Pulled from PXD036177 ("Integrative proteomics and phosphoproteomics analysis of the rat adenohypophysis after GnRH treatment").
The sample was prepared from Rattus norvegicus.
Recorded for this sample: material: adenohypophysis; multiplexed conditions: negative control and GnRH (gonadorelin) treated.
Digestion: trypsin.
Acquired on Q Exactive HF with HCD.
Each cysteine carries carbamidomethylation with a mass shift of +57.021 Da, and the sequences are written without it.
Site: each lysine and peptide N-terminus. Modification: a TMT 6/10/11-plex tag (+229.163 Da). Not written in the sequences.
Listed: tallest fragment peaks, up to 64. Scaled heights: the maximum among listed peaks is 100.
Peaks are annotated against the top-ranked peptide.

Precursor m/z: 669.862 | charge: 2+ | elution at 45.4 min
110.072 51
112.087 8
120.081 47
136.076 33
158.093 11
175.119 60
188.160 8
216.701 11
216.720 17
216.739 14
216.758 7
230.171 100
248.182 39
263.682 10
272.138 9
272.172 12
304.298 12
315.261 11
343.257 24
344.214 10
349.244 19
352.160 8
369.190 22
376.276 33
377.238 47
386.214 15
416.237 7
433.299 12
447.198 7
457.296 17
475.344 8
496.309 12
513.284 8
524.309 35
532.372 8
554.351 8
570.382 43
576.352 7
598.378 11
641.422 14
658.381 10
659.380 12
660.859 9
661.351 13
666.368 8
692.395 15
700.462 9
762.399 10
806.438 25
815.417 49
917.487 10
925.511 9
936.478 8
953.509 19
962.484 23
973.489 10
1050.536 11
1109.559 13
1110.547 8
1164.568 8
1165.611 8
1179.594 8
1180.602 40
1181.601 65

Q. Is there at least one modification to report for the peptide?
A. The answer is no.

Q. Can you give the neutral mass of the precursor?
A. 1337.709 Da, where the mass equals 2 times (m/z − 1.00728).

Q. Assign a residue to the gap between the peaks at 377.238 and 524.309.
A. A difference of 147.071 is observed; it matches phenylalanine (F), residue mass 147.068.

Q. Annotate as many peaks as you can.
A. 230.171 [intact tag] | 175.119 [y1] | 815.417 [y7] | 120.081 [imm(F)] | 377.238 [b1] | 524.309 [b2] | 806.438 [b5] | 962.484 [y8] | 369.190 [y3-NH3] | 349.244 [a1] | 953.509 [b6] | 692.395 [b4] | 386.214 [y3] | 661.351 [parent-NH3++] | 496.309 [a2] | 158.093 [y1-NH3] | 272.138 [y2-NH3] | 660.859 [parent-H2O++] | 925.511 [a6] | 112.087 [imm(R-NH3)] | 936.478 [b6-NH3]

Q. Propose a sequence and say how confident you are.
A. FFPANFPNR
Probability: 99%

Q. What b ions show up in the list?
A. b1, b2, b4, b5 and b6.